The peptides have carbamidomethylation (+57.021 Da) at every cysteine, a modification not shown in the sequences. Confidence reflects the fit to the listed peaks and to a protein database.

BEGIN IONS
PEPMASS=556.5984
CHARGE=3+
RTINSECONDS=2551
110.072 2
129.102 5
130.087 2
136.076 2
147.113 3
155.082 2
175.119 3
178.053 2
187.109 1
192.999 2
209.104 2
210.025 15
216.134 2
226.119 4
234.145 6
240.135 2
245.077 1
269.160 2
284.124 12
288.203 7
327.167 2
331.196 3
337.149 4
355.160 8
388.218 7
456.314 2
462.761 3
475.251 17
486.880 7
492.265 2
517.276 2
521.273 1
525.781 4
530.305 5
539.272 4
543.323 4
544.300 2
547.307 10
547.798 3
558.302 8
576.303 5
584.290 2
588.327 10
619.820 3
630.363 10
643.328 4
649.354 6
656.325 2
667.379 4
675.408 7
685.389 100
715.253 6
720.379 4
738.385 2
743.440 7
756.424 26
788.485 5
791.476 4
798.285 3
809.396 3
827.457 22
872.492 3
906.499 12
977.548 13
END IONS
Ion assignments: y1-H2O (129.10) | y1-NH3 (130.09) | y1 (147.11) | y2-H2O (216.13) | y2 (234.15) | y9(2+) (525.78) | y10-CH4SO(2+) (544.30) | y5 (547.31) | y10(2+) (576.30) | y11(2+) (619.82) | y6 (675.41) | b7-H2O (715.25) | y7 (788.49)
Match: QGDESTDM[Oxidation]IKEAISK
Chance of being right: 0.90
Modified residues: oxidation on M8
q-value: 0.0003
Protein: Uncharacterized protein (CHLRE_12g534600v5, A8IVN6)
Organism: Chlamydomonas reinhardtii
Order taken from the database: Q1-E4, D7-M8, E11-I13

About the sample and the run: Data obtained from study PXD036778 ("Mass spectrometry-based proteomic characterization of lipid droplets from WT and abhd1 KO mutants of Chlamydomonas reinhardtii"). Derived from Chlamydomonas reinhardtii. Conditions of this sample: material: isolated lipid droplets; treatment: nitrogen starvation; genotype: wild type. Proteins were subjected to digestion with trypsin. Note that the instrument was Q Exactive HF.